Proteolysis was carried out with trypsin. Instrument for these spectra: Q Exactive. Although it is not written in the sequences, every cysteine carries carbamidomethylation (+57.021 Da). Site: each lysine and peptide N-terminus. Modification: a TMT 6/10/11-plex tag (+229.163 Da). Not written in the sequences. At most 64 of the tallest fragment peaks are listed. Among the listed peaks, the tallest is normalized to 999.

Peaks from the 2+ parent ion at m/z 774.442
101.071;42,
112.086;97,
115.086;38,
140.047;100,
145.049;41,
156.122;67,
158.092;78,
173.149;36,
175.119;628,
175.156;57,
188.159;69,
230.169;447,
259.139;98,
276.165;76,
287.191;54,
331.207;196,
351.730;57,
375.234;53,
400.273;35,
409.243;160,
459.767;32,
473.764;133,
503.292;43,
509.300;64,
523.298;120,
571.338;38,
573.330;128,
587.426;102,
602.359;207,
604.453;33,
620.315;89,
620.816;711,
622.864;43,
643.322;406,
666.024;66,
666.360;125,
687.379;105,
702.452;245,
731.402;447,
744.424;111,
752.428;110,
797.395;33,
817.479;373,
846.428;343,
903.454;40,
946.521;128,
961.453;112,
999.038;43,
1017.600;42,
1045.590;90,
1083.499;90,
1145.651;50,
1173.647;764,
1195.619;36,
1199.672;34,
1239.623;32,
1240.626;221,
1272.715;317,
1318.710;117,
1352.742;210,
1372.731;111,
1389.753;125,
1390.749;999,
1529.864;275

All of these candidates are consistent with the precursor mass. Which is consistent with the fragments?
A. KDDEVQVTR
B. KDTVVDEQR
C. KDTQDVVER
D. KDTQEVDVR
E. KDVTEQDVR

Select A (KDDEVQVTR). Matched b and y ions: 18 for A, 6 for B, 9 for C, 6 for D and 7 for E.

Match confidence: confident, 99%
Assignments: [(101.071, "imm. Q"), (112.086, "imm. R-NH3"), (158.092, "y1-NH3"), (175.119, "y1"), (230.169, "tag ion"), (259.139, "y2-NH3"), (276.165, "y2"), (375.234, "y3"), (473.764, "b4²⁺"), (503.292, "y4"), (523.298, "b5²⁺"), (587.426, "b1"), (602.359, "y5"), (687.379, "b8²⁺"), (702.452, "b2"), (731.402, "y6"), (817.479, "b3"), (846.428, "y7"), (946.521, "b4"), (961.453, "y8"), (1017.600, "a5"), (1045.590, "b5"), (1145.651, "a6"), (1173.647, "b6"), (1272.715, "b7")]